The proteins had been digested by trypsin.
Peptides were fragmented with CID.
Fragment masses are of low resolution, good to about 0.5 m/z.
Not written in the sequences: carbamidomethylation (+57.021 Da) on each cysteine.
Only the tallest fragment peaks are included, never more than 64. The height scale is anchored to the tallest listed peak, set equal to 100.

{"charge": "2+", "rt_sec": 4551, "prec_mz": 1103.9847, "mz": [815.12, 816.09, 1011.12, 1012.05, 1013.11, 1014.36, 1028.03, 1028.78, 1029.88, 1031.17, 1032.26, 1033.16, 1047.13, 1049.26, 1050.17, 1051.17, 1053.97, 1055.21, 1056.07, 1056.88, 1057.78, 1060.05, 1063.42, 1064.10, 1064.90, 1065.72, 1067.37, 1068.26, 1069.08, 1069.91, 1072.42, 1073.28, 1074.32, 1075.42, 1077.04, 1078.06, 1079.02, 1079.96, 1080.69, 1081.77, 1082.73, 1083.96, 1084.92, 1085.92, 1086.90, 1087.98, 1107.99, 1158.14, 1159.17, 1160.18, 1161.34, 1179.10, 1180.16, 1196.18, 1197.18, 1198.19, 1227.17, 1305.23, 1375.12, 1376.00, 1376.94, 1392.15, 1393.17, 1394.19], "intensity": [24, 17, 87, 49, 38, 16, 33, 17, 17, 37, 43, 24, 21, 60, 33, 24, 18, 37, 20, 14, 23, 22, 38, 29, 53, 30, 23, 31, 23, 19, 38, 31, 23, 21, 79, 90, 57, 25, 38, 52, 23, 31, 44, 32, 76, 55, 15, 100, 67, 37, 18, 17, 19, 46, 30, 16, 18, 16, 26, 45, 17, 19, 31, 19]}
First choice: not identified
Precursor neutral mass: 2205.955 Da